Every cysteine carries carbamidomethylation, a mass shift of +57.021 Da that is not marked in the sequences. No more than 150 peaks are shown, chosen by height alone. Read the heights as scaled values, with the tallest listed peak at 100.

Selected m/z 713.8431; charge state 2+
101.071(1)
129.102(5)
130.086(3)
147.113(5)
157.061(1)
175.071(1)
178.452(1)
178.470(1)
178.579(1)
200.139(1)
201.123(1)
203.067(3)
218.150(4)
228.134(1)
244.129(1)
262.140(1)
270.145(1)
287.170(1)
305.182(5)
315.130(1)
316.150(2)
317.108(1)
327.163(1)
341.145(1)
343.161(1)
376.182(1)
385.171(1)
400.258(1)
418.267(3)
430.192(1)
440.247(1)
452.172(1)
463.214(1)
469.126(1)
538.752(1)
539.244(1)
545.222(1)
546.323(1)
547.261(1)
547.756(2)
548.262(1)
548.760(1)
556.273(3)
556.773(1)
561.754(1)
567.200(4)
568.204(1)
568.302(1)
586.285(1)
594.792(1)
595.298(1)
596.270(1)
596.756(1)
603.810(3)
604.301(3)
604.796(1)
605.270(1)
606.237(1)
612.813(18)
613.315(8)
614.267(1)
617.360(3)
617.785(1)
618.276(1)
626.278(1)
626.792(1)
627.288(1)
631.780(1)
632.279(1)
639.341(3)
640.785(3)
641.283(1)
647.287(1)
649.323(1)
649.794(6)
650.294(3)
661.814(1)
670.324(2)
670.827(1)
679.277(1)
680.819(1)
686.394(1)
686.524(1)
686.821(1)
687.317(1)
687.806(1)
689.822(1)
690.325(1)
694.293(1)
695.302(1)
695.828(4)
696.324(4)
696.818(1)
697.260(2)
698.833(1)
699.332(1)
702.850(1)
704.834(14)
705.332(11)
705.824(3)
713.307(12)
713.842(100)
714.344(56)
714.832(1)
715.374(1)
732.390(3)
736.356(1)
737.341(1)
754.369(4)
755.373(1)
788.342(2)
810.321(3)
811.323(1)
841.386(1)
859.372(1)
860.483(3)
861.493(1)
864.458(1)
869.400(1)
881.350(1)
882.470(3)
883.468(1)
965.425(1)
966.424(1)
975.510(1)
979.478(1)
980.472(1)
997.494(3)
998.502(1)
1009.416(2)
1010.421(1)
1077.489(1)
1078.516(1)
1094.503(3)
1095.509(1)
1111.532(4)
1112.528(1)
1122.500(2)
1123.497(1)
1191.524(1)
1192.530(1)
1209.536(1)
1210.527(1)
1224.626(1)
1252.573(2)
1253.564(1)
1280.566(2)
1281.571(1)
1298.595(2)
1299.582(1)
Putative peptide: SDLNDKDAQLSAK with a sodium ion in place of a proton (+21.982 Da); the site is not settled
Est. probability: 0.90
Next best: nothing close
Observed mass: 1425.672 Da
Ion assignments:
ion	m/z
y1	147.113
y2	218.150
y3	305.182
y4	418.267
y5	546.323
y6	617.360
y7	732.390
y8	860.483
y9	997.494
y10	1111.532
y10^2	556.273
y11	1224.626
y11^2	612.813
y12^2	670.324
b2	203.067
b3	316.150
b4	430.192
b5	567.200
b6	695.302
b7	810.321
b8	881.350
b9	1009.416
b10	1122.500
b10^2	561.754
b11	1209.536
b11^2	605.270
b12	1280.566
b12^2	640.785
y1-H2O	129.102
y1-NH3	130.086
y2-H2O	200.139
y2-NH3	201.123
y3-H2O	287.170
y4-H2O	400.258
y9-H2O	979.478
y10-NH3	1094.503
y10-H2O^2	547.261
y10-NH3^2	547.756
y11-H2O^2	603.810
y11-NH3^2	604.301
y12-NH3^2	661.814
b11-H2O	1191.524
b11-H2O^2	596.270
b11-NH3^2	596.756
b12-H2O^2	631.780
b12-NH3^2	632.279
a2	175.071
a12	1252.573
precursor-H2O^2	704.834
precursor^2	713.842
internal LN	228.134
internal KD	244.129
internal DAQ	315.130
internal DLN	343.161
internal D[Cation:Na]KDA	452.172
imm(Q)	101.071
y10-NH3^2 13C	548.262
y10-NH3^2 13C2	548.760
y10^2 13C	556.773
b5 13C	568.204
y11^2 13C	613.315
b12^2 13C	641.283
y12^2 13C	670.827
precursor-H2O^2 13C	705.332
precursor^2 13C	714.344
b7 13C	811.323
y8 13C	861.493
y9 13C	998.502
b9 13C	1010.421
y10-NH3 13C	1095.509
y10 13C	1112.528
b10 13C	1123.497
b11-H2O 13C	1192.530
b12 13C	1281.571

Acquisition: Taxon: Segatella baroniae B14. Sample conditions: strain: B14; material: cells; medium: M2-B. Enzyme: trypsin. Recorded with HCD fragmentation (instrument: Q Exactive HF).